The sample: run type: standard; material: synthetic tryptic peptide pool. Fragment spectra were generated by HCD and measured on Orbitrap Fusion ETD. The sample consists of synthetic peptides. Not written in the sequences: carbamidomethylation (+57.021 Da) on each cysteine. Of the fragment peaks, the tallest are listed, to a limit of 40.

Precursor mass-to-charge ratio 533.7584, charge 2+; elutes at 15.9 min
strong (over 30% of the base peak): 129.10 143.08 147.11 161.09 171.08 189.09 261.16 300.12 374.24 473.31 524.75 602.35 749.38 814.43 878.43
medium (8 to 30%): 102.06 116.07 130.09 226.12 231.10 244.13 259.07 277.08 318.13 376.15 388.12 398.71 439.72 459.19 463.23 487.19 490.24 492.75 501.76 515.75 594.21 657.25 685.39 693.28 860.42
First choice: TSEM(+15.99)DLINK
Confidence in the match: very strong
Modifications: oxidation on M4
Chemical formula: C43H75N11O18S
Monoisotopic mass: 1065.5012 Da
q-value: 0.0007
Peak assignments: 102.06 [imm E], 129.10 [y1-18], 130.09 [y1-17], 147.11 [y1], 161.09 [a2], 171.08 [b2-18], 189.09 [b2], 244.13 [y2-17], 259.07 [int(EM(+15.99)-18)], 261.16 [y2], 277.08 [int(EM(+15.99))], 300.12 [b3-18], 318.13 [b3], 374.24 [y3], 376.15 [int(M(+15.99)DL)], 439.72 [y7^2+], 501.76 [precursor-64^2+], 524.75 [precursor-18^2+], 602.35 [y5], 685.39 [y6-64], 693.28 [b6], 749.38 [y6], 814.43 [y7-64], 860.42 [y7-18], 878.43 [y7]